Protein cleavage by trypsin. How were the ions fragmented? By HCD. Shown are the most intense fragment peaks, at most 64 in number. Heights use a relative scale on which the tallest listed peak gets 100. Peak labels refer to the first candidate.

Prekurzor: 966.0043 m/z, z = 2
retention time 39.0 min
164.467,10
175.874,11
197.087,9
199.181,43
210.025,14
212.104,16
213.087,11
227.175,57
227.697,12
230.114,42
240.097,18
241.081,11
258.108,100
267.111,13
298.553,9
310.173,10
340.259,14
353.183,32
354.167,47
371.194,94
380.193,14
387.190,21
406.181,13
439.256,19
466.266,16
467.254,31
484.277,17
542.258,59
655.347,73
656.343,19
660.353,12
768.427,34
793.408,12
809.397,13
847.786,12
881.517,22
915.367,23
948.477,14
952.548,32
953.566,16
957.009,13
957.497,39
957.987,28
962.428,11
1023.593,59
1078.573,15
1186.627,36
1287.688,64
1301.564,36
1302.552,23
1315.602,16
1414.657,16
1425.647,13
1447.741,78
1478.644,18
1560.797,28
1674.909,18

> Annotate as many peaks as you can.
ion	m/z
y4	542.258
y5 +L	655.347
y6 +I	768.427
y7 +L	881.517
y8 +A	952.548
y9 +A	1023.593
y10 +Y	1186.627
y11 +T	1287.688
y12 +C[Carbamidomethyl]	1447.741
y13 +L	1560.797
b2 +QE	258.108
b3 +L	371.194
b4 +L	484.277
y3-H2O	387.190
b2-H2O	240.097
b2-NH3	241.081
b3-H2O	353.183
b3-NH3	354.167
b4-H2O	466.266
b4-NH3	467.254
b8-NH3	962.428
a2	230.114
precursor-H2O 2+	957.009
precursor-NH3 2+	957.497
int LL-CO	199.181
int LL	227.175
int HE	267.111
int LIL	340.259
int LHE	380.193

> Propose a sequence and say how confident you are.
QELLC[Carbamidomethyl]TYAALILHEEK [0.99]

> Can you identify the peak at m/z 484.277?
For m/z 484.277, the assignment is b4: the first 4 residues (QELL), charge 1+.

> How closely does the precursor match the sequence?
Expected m/z 966.0008; deviation +3.6 ppm.

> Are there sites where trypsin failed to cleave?
Zero.

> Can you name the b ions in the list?
b2, b3 and b4.